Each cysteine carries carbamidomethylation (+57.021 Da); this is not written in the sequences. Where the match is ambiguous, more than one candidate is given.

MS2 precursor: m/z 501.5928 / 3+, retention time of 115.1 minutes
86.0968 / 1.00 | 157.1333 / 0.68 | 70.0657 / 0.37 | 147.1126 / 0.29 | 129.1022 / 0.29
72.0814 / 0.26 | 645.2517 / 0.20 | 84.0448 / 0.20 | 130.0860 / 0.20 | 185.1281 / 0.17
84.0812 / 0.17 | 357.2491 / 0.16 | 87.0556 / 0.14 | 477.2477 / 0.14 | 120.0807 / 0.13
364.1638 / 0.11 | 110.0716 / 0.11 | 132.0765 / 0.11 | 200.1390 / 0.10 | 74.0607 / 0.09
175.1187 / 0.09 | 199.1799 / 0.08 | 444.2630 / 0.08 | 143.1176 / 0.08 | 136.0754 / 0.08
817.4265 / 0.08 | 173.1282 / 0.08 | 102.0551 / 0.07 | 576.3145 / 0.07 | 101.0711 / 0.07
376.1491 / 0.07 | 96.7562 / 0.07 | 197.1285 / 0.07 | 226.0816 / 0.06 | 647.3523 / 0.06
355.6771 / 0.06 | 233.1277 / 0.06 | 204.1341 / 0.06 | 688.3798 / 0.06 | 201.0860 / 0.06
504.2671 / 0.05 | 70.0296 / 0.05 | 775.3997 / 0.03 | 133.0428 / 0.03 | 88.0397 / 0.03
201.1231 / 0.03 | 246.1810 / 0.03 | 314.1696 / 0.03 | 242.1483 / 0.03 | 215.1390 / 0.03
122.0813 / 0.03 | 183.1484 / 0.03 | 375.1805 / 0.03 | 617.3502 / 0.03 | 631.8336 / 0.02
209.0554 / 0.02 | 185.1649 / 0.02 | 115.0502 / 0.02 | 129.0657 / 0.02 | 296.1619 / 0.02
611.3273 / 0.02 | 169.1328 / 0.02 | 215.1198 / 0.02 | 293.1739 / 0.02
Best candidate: QLAEGQTGAAVICGK (near certain, 99%)
Calculated monoisotopic mass: 1501.7559 Da
Protein match: Uncharacterized protein (TRIADDRAFT_33763, B3SD55)
Protein positions: 111-125
What each peak is:
  86.0968 imm. L/I
  147.1126 y1
  129.1022 y1-H2O
  72.0814 imm. V
  84.0448 imm. E-H2O
  130.0860 y1-NH3
  84.0812 imm. K-NH3
  477.2477 y4
  364.1638 y3
  74.0607 y1++
  102.0551 imm. E
  576.3145 y5
  101.0711 a1
  647.3523 y6
  204.1341 y2
  133.0428 imm. C(cam)
  314.1696 int. LAE
  242.1483 b2
  296.1619 b3-NH3

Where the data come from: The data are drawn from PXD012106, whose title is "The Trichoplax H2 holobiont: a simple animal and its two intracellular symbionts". The sample is from Trichoplax sp. H2. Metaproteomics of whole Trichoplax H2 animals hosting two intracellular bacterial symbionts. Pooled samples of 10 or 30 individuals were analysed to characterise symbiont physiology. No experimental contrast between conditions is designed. Sample details: material: whole animals. The enzyme used for digestion was trypsin. Instrument: Q Exactive; fragmentation: HCD.